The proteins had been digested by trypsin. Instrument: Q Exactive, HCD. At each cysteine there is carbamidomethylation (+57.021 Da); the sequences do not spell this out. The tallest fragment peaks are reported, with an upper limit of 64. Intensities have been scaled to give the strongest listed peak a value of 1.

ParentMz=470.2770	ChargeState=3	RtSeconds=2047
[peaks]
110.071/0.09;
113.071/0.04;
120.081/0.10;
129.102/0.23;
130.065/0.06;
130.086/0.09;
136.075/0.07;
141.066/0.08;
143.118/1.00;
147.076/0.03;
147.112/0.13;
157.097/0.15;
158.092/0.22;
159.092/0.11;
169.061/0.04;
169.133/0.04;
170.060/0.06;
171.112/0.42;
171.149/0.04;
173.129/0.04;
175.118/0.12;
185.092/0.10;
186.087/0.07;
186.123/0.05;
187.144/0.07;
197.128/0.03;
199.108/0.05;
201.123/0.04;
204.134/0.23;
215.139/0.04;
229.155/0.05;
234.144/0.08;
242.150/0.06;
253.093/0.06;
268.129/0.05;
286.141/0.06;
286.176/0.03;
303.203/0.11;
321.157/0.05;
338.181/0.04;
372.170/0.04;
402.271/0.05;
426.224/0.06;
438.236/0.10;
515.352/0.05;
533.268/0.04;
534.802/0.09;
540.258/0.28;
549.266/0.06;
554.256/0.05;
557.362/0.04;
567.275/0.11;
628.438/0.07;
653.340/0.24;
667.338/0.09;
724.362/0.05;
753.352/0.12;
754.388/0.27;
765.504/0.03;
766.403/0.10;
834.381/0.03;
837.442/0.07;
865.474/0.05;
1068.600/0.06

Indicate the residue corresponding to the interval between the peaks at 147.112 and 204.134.
Gap of 57.022 observed, consistent with residue mass 57.021 for glycine (G).

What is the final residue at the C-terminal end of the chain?
K (lysine).

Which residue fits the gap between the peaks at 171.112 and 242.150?
The spacing of 71.038 matches alanine (A), whose residue mass is 71.037.

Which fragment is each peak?
a2 at 143.118 | b2 at 171.112 | y2 at 204.134 | y1-18 at 129.102 | y1 at 147.112 | y3 at 303.203 | y10^2+ at 534.802 | y1-17 at 130.086 | imm(H) at 110.071 | y6 at 628.438 | b3 at 242.150 | y10 at 1068.600 | y2-18 at 186.123 | y4 at 402.271 | y5 at 515.352 | internal-SHL at 338.181 | y7 at 765.504 | y3-17 at 286.176

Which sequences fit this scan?
AVAVTDSHLLVVGK
Confidence: 99%

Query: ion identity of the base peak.
The annotation at m/z 143.118 is a2, which stands for the first 2 residues (AV), charge 1+, minus CO.

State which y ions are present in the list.
y1, y2, y3, y4, y5, y6, y7 and y10.